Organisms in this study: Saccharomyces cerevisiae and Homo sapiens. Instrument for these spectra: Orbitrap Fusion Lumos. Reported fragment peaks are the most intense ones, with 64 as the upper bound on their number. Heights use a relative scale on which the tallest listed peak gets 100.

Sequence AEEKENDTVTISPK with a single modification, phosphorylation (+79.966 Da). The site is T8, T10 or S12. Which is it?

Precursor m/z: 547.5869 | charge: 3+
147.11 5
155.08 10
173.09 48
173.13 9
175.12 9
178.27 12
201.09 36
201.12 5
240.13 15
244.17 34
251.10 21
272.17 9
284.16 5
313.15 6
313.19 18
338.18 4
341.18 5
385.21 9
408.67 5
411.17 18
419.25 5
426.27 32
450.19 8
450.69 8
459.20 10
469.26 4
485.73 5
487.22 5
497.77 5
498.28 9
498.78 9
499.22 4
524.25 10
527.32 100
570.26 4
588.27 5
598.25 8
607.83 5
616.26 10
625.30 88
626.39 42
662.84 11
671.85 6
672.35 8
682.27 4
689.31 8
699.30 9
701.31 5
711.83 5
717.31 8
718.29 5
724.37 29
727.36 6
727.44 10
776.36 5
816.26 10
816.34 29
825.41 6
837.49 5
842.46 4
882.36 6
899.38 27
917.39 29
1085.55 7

The fragment evidence, y3+ at 411.17 and y4+ at 524.25, agrees with S12 but not with T10. The signal assigned to y5+ at 625.30, y6+ at 724.37 and b8+ at 917.39 is compatible with S12 and not with T8. S12 is the modified position, so the peptide reads AEEKENDTVTIS[Phospho]PK.

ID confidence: 99%
Peak assignments: [(147.11, "y1+"), (173.09, "a2+"), (173.13, "internal TV-CO"), (201.09, "b2+"), (201.12, "internal TV"), (244.17, "y2+"), (313.15, "y5++"), (313.19, "y3-H3PO4+"), (408.67, "b7++"), (411.17, "y3+"), (426.27, "y4-H3PO4+"), (450.19, "b8-H2O++"), (450.69, "b8-H2O++ isotope"), (459.20, "b8++"), (487.22, "internal KEND"), (524.25, "y4+"), (527.32, "y5-H3PO4+"), (625.30, "y5+"), (626.39, "y6-H3PO4+"), (671.85, "y12-H3PO4++"), (672.35, "y12-H3PO4++ isotope"), (699.30, "b12++"), (701.31, "b6+"), (711.83, "y12-H2O++"), (724.37, "y6+"), (727.44, "y7-H3PO4+"), (776.36, "y13-H2O++"), (816.34, "b7+"), (825.41, "y7+"), (842.46, "y8-H3PO4+"), (899.38, "b8-H2O+"), (917.39, "b8+"), (1085.55, "y10-H3PO4+")]